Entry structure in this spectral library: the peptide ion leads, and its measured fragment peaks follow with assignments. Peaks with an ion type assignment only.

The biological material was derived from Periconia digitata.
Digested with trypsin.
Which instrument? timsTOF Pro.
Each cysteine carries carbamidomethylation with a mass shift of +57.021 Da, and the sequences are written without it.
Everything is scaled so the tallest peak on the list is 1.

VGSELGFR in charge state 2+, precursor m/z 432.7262
765.385  1.000 [y7]
708.363  0.392 [y6]
492.286  0.249 [y4]
621.332  0.139 [y5]
747.371  0.122 [y7-H2O]
379.205  0.083 [y3]
690.348  0.036 [b7]
475.260  0.020 [y4-NH3]
424.221  0.017 [precursor-NH3++]
345.681  0.016 [y6-H2O++]
373.175  0.015 [b4]
603.317  0.014 [y5-H2O]
Confidence in the match: secure

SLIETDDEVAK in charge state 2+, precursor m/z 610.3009
906.398  1.000 [y8]
1019.481  0.633 [y9]
777.358  0.607 [y7]
888.394  0.082 [y8-H2O]
676.311  0.076 [y6]
1001.470  0.065 [y9-H2O]
314.204  0.059 [b3]
201.120  0.035 [b2]
557.778  0.031 [y10-H2O++]
510.247  0.030 [y9++]
561.283  0.023 [y5]
659.327  0.019 [b6]
443.248  0.017 [b4]
446.260  0.012 [y4]
Confidence in the match: secure